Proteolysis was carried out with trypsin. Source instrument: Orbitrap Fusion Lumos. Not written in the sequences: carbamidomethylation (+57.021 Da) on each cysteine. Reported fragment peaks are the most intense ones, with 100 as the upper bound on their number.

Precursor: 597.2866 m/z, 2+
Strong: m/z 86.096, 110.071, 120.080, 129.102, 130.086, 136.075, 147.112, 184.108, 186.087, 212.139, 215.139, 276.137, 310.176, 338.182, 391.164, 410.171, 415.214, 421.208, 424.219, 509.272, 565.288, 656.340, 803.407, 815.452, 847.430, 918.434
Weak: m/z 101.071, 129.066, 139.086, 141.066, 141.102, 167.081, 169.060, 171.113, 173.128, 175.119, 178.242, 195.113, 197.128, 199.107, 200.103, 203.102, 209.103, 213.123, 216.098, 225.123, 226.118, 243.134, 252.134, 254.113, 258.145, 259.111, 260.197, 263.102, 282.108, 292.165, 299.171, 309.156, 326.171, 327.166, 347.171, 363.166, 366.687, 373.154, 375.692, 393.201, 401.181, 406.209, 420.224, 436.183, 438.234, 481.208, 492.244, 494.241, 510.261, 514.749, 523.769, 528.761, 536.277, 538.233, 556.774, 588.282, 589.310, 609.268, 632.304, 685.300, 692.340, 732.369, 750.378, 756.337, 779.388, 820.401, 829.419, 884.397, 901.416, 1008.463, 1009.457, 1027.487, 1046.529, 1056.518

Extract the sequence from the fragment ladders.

For precursor m/z 597.2866 and charge 2+: neutral mass 1192.559 Da.

y series, read from the C-terminus, starting from water plus a proton (19.018):
y1 147.112: +128.094 = K
y2 310.176: +163.064 = Y
y3 438.234: +128.058 = Q
y4 509.272: +71.038 = A
y5 656.340: +147.068 = F
y6 803.407: +147.067 = F
y7 918.434: +115.027 = D
y8 1046.529: +128.095 = K
The gap from the last y ion to the whole peptide (MH+) is 147.04, which corresponds to M(+15.99)

Series: b; read from: N-terminus; start: a proton (1.007):
b2 276.137: +275.130 = a mass that would fit F + Q, or K + M(+15.99)
b3 391.164: +115.027 = D
b4 538.233: +147.069 = F
b5 685.300: +147.067 = F
b6 756.337: +71.037 = A
b7 884.397: +128.060 = Q
End of the b ladder to MH+ - H2O: 291.16 = a mass that would fit K + Y

matched_peptide = M[Oxidation]KDFFAQYK; calculated_mass = 1192.559 Da.

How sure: 0.99
Peak annotations: y1 147.112, y2 310.176, y3 438.234, y4 509.272, y5 656.340, y6 803.407, y7 918.434, y8 1046.529, y8^2 523.769, b2 276.137, b3 391.164, b4 538.233, b5 685.300, b6 756.337, b7 884.397, y1-H2O 129.102, y1-NH3 130.086, y2-H2O 292.165, y3-H2O 420.224, y3-NH3 421.208, y4-NH3 492.244, y7-NH3 901.416, b2-CH4SO 212.139, b2-NH3 259.111, b3-CH4SO 327.166, b3-H2O 373.154, b6-CH4SO 692.340, b7-CH4SO 820.401, a3 363.166, prec-CH4SO^2 565.288, prec-H2O^2 588.282, internal FAQ 347.171, internal DFF 410.171, internal DFFA 481.208, internal FFAQ 494.241, Q immonium 101.071, F immonium 120.080, Y immonium 136.075